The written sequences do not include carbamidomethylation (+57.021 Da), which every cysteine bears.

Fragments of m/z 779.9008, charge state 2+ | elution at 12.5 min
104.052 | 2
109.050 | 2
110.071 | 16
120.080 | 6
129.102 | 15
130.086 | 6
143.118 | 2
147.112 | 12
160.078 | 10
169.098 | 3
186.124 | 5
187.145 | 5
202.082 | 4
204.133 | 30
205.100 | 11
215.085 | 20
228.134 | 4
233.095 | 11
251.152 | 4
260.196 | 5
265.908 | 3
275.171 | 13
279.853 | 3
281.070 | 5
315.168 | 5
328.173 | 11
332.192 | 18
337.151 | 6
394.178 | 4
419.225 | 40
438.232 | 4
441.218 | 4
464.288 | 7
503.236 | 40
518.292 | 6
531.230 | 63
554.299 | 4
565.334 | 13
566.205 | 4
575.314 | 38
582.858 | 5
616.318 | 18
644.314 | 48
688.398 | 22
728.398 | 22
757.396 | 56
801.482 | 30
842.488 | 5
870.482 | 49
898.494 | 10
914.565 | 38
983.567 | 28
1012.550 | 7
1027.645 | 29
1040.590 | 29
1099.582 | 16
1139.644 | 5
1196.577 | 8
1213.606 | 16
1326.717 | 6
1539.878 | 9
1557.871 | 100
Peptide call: MTLNSNGIYTGFIK
Reliability: 99%
Monoisotopic mass: 1557.7861 Da; Error: +0.6 ppm; Explained intensity: 20%; Backbone bonds with an ion: 10 of 13; Observed mass: 1557.787 Da
Annotated peaks: 104.052: immonium M; 120.080: immonium F; 129.102: y1-H2O; 130.086: y1-NH3; 147.112: y1; 205.100: a2; 215.085: b2-H2O; 233.095: b2; 260.196: y2; 328.173: b3-H2O; 464.288: y4; 565.334: y5; 728.398: y6; 898.494: y8; 1012.550: y9; 1099.582: y10; 1196.577: y11-NH3; 1213.606: y11; 1326.717: y12

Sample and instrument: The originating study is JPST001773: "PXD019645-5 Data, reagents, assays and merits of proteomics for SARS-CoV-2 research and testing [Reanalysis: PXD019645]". Protein digestion was performed with trypsin. Source instrument: Orbitrap Fusion Lumos.